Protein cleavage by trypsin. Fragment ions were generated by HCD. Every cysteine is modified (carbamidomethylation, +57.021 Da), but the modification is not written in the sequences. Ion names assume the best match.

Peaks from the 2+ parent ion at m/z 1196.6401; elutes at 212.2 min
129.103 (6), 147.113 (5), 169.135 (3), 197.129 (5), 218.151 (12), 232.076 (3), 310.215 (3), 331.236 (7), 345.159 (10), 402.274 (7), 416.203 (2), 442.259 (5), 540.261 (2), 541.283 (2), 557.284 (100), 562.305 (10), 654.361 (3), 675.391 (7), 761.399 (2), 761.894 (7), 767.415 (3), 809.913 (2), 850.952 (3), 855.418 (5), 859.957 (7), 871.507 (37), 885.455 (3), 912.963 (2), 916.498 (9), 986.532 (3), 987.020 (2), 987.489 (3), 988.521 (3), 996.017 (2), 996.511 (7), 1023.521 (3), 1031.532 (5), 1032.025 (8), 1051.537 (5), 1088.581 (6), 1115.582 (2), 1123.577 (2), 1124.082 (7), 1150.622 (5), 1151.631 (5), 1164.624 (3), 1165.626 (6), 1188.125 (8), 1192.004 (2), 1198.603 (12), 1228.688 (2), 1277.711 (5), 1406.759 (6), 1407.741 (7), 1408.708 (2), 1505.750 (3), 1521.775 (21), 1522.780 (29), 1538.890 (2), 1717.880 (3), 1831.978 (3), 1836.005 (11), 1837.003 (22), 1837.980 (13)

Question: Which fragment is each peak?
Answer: 147.113: y1 +K; 218.151: y2 +A; 331.236: y3 +L; 402.274: y4 +A; 562.305: y5 +C; 675.391: y6 +L; 871.507: y8 +PV; 986.532: y9 +D; 1115.582: y10 +E; 1836.005: y17; 442.259: b3 +RWV; 557.284: b4 +D; 855.418: b7 +PNS; 1051.537: b9 +PV; 1164.624: b10 +L; 1277.711: b11 +L; 1406.759: b12 +E; 1521.775: b13 +D; 761.399: b13^2; 809.913: b14^2 +P; 1717.880: b15 +V; 996.017: b17^2 +LC; 1031.532: b18^2 +A; 1123.577: b20^2 +LA; 129.103: y1-H2O; 540.261: b4-NH3; 850.952: b15-NH3^2; 987.020: b17-H2O^2; 987.489: b17-NH3^2; 1188.125: prec-NH3^2; 169.135: internal PV-CO; 197.129: internal PV; 232.076: internal CA; 310.215: internal PVL; 345.159: internal LCA; 541.283: internal PVLCA; 1032.025: b18^2 isotope; 1522.780: b13 isotope; 1837.003: y17 isotope

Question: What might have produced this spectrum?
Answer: RWVDPNSPVLLEDPVLCALAK
Reliability: firm, 99%

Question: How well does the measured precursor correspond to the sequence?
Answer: From the calculated m/z, 1196.6383, an error of +1.5 ppm follows.

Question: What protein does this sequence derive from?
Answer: Aldo-keto reductase family 1 member C3 (AKR1C3, P42330), residues 226 to 246.

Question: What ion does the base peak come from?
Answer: Identity of m/z 557.284: b4 - the first 4 residues (RWVD), charge 1+.